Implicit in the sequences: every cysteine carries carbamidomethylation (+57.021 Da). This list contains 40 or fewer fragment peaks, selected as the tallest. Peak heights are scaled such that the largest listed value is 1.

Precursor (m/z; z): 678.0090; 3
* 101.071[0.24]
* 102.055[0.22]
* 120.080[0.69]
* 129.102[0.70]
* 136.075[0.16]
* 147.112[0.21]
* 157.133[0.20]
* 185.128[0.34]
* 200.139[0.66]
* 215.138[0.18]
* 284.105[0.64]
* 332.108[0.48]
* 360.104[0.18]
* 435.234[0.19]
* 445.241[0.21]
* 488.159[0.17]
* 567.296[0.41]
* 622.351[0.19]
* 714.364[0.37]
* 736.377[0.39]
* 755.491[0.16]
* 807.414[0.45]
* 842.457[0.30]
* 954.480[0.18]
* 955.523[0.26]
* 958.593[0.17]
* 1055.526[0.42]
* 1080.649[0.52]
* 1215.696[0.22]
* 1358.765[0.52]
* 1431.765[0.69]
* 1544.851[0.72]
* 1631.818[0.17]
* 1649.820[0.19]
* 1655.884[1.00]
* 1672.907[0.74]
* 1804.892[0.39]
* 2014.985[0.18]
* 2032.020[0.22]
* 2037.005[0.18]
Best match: NLPYKITAEEMYDIFGK
Posterior probability: 60%
Other contenders: nothing close
Labelled peaks:
m/z 147.11: y1
m/z 1804.89: y15
m/z 129.10: y1-H2O
m/z 200.14: a2
m/z 2032.02: precursor
m/z 102.06: E immonium
m/z 120.08: F immonium
m/z 136.08: Y immonium

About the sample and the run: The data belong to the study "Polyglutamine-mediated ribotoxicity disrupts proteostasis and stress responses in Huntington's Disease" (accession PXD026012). Species listed for the study: Homo sapiens and Mus musculus. Recorded for this sample: method: HCD, Orbitrap MS/MS peak list (MaxQuant). Proteins were subjected to digestion with trypsin. Multiply charged fragments may be listed at their singly charged m/z, since the data were charge-deconvoluted.